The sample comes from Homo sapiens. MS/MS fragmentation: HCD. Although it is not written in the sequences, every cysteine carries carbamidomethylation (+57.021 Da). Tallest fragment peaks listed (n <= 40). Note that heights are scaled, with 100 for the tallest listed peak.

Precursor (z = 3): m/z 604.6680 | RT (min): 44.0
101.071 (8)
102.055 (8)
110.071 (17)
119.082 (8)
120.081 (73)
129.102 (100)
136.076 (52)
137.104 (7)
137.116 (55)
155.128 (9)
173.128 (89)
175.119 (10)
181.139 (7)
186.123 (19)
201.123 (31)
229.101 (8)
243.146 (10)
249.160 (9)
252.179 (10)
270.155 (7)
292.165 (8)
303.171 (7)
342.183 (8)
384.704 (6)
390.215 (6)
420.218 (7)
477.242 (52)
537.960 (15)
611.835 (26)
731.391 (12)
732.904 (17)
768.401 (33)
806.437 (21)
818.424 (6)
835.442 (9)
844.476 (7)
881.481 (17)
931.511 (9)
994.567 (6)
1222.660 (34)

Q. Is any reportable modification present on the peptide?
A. Modifications to report: none.

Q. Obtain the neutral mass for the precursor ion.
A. Evaluating 3 × (m/z − 1.00728) gives 1810.982 Da.

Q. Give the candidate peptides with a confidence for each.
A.
1. SLFGGKPMIIYKGGTSR: 0.99

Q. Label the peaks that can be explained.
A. F immonium (120.081) | Y immonium (136.076) | a2 (173.128) | y1 (175.119) | GK internal (186.123) | b2 (201.123) | PM internal (229.101) | GGK internal (243.146) | YK internal (292.165) | y6(2+) (303.171) | PMI internal (342.183) | y7(2+) (384.704) | FGGK internal (390.215) | y4 (420.218) | y5 (477.242) | y15(3+) (537.960) | y11(2+) (611.835) | y14(2+) (732.904) | y7 (768.401) | y15(2+) (806.437) | b8 (818.424) | y8 (881.481) | b9 (931.511) | y9 (994.567) | y11 (1222.660)